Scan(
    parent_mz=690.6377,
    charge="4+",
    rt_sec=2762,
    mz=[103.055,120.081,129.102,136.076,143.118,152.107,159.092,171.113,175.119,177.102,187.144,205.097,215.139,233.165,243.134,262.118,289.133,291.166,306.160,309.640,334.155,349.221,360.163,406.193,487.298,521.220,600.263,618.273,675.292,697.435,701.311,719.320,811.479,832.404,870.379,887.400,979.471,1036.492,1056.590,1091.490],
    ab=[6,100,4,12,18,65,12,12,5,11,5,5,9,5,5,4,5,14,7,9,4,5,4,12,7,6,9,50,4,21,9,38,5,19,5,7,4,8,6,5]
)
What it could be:
1) AVLEVAGVHNVLAK(+68.03)AYGSTNPINVVR (prob. 0.60)
Observed mass: 2758.522 Da
Ions assigned:
136.08	imm(Y)
143.12	a(2)+
171.11	b(2)+
175.12	y(1)+
349.22	y(6)++
487.30	y(4)+
697.44	y(6)+
811.48	y(7)+

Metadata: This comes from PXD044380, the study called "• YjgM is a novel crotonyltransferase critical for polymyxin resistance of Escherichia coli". Sample organism: Escherichia coli. Sample details: material: whole-cell protein; genotype: wild type; extract: crotonyl-lysine peptide enrichment. Digest: trypsin. The instrument in this experiment was Q Exactive; ions were fragmented by HCD.